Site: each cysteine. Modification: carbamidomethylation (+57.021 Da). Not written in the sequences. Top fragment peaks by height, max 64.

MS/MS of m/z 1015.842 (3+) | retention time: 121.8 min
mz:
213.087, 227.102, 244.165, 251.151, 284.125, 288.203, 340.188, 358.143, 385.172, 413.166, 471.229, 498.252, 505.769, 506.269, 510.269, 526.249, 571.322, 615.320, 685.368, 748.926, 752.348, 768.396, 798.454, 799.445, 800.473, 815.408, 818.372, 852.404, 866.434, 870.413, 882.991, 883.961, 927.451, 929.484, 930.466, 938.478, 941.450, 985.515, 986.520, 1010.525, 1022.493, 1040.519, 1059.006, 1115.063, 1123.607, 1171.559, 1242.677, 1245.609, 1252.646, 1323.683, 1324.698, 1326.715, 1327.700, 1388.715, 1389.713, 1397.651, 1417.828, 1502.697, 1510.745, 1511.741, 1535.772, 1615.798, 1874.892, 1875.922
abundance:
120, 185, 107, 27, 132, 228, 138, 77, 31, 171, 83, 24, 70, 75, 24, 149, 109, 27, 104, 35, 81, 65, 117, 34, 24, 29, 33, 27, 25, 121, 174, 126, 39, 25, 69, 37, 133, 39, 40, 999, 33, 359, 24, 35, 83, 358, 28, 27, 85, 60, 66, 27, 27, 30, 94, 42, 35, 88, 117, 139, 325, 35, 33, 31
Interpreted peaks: 288.203 is y2 +LR; 571.322 is y5 +PAD; 685.368 is y6 +N; 798.454 is y7 +I; 1010.525 is y9 +PD; 505.769 is y9++; 1123.607 is y10 +L; 1252.646 is y11 +E; 1323.683 is y12 +A; 1535.772 is y14 +PD; 768.396 is y14++; 251.151 is b2 +IH; 510.269 is b5 +TSA; 870.413 is b8 +CTV; 941.450 is b9 +A; 471.229 is b9++; 1040.519 is b10 +V; 1171.559 is b11 +M; 1397.651 is b13 +PE; 1510.745 is b14 +L; 852.404 is b8-H2O; 1022.493 is b10-H2O; 213.087 is int(PD); 227.102 is int(PE); 284.125 is int(PDA); 340.188 is int(PEL); 358.143 is int(MPE); 413.166 is int(PDAE); 526.249 is int(PDAEL); 506.269 is y9++ 13C; 1324.698 is y12 13C; 1511.741 is b14 13C
Candidates, best first:
1. IHTSACTVAVMPELPDAELPDINPADLR (high, 99%)
Mods: only the fixed ones
Intensity explained: 76%
Organism: Escherichia coli
Order not shown by the fragments: I1-H2, T3-A5, C6-V8, P12-E13, P15-D16, P20-D21, P24-D26, L27-R28

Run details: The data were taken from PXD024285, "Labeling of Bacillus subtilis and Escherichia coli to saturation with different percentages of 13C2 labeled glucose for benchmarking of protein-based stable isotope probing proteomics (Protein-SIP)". The study's record names Escherichia coli and Bacillus subtilis subsp. subtilis 6051-HGW. Sample conditions: strain: K12; material: cells; medium: M9 minimal medium with glucose; treatment: glucose-2-13C labeling; dose: 0% 13C2 glucose (natural abundance). The proteins had been digested by trypsin. Setup: Q Exactive Plus, HCD.